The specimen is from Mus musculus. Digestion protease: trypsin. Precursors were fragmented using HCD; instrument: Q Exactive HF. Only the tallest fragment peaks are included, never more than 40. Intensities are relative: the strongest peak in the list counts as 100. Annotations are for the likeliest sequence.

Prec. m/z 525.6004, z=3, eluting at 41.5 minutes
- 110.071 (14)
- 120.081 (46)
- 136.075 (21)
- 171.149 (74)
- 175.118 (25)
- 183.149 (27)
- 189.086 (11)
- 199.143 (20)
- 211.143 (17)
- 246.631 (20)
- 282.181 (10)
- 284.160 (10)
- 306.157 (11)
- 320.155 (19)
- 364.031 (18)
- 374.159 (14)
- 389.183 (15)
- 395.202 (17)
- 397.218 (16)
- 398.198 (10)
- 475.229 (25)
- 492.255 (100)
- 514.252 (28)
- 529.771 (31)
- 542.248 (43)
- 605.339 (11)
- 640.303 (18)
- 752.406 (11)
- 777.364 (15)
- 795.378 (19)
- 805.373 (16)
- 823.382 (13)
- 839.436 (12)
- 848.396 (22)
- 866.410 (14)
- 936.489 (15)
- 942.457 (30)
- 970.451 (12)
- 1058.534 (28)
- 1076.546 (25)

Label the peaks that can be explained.
y1 175.118
y3 395.202
y4 492.255
y4++ 246.631
y5 605.339
y6 752.406
y7 839.436
y8 936.489
b3 374.159
b5 542.248
b6++ 320.155
b8 823.382
b9 970.451
y4-NH3 475.229
b8-H2O 805.373
a5 514.252
a9 942.457
int(LP-CO) 183.149
int(LP) 211.143
F immonium 120.081
Y immonium 136.075

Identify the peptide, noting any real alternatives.
* GC[+57.0215]RPAPPSFLPGYR - very high, 99%

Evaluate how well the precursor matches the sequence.
Referenced to the computed m/z of 525.6014, the error is -1.9 ppm.

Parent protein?
Zygote arrest protein 1 (Zar1, Q80SU3), residues 30 to 43.